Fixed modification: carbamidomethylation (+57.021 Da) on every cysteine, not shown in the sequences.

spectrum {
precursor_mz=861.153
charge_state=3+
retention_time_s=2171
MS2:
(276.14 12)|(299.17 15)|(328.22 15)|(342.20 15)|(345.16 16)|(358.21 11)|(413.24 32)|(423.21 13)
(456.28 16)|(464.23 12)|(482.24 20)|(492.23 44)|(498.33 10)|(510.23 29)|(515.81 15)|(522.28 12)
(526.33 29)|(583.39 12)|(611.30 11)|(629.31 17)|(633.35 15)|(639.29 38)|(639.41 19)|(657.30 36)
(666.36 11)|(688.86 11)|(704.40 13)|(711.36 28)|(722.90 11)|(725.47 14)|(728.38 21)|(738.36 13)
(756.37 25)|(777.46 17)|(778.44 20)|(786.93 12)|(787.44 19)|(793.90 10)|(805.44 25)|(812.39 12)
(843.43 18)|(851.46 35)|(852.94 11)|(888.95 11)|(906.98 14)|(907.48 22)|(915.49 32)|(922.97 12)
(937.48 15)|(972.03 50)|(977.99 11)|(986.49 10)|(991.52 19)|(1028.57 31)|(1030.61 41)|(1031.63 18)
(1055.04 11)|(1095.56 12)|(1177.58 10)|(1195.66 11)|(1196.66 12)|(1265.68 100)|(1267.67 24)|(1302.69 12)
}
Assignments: 583.39 y5 | 725.47 y7 | 1030.61 y10 | 515.81 y10^2 | 722.90 y14^2 | 786.93 y15^2 | 851.46 y16^2 | 915.49 y17^2 | 972.03 y18^2 | 1028.57 y19^2 | 413.24 b4 | 526.33 b5 | 639.41 b6 | 778.44 y15-17^2 | 906.98 y17-17^2 | 991.52 b19-17^2 | 1195.66 b23-17^2 | 498.33 a5 | 342.20 int(LLD) | 787.44 y15^2 M+1 | 907.48 y17-17^2 M+1
Possible sequences:
1) ALLDLLLQEQQSAQPHAAAPVLVR [fairly high]
Mods: none; Molecular formula: C115H193N33O34; Theoretical neutral mass: 2580.4388 Da; Intensity explained: 37%; Bonds covered: 10 of 23; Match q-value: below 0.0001; Protein match: Non-ribosomal peptide synthetase (MXAN_3618, Q1D6B8); Residues: 17-40; Organism: Myxococcus xanthus

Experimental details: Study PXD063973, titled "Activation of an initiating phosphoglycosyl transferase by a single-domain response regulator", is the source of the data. The specimen is from Myxococcus xanthus DK 1622. Conditions of this sample: strain: DK1622 background; material: cells. enzyme=trypsin. Fragmentation: HCD; instrument: Orbitrap Exploris 480.